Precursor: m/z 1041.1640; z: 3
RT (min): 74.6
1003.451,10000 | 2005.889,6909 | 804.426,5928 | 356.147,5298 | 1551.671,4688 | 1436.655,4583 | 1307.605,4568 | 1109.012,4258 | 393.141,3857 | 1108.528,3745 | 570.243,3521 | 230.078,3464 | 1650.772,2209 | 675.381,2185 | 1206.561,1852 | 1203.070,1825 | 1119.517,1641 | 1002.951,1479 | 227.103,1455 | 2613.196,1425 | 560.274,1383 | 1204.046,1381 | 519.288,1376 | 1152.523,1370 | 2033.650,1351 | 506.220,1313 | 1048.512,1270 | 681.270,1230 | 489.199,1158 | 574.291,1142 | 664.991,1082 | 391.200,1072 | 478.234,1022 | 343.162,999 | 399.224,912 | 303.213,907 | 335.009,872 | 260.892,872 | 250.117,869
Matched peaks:
y18^2: 1003.451
y18: 2005.889
y7: 804.426
PEE internal: 356.147
y14: 1551.671
y13: 1436.655
y12: 1307.605
DNY internal: 393.141
y20^2: 1108.528
PEEVD internal: 570.243
DN internal: 230.078
y15: 1650.772
y6: 675.381
y11: 1206.561
y10: 1119.517
PE internal: 227.103
y10^2: 560.274
y4: 519.288
NYL internal: 391.200
LDN internal: 343.162
LTSP internal: 399.224
y2: 303.213
Top hit: VLDNYLTSPLPEEVDETSAEDEGVSQ[Deamidated]RK
P(correct): 0.90
Chemical formula: C132H209N33O54
Theoretical neutral mass: 3120.4623 Da
Precursor mass error: +2.5 ppm
Organism: Homo sapiens
Order taken from the database: V1-S8, P9-L10, P11-E13, A19-D21, G23-V24, S25-Q26, R27-K28

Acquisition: Organism: Homo sapiens. Enzyme: trypsin. MS/MS fragmentation: HCD.